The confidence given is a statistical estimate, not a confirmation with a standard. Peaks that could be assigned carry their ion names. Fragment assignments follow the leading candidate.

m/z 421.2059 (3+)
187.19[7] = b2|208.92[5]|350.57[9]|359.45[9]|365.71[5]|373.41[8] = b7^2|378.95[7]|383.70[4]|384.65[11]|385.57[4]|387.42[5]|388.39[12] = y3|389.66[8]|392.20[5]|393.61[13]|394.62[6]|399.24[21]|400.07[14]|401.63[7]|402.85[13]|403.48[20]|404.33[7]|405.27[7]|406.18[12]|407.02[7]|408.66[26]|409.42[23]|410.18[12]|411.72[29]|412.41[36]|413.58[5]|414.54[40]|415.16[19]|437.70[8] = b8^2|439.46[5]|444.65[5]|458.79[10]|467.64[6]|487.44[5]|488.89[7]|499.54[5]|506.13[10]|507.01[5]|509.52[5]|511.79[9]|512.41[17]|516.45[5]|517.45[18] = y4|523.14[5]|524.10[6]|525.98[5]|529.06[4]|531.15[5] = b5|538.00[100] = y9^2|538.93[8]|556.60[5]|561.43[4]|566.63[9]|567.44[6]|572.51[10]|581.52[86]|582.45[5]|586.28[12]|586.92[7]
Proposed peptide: GEKESDVEVNR
Confidence: medium

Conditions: Source species: Magallana gigas. Experimental condition: material: gill mitochondria; extract: phosphoprotein-enriched mitochondrial proteins. Proteolysis was carried out with trypsin. Expect fragment mass errors of up to 0.5 m/z.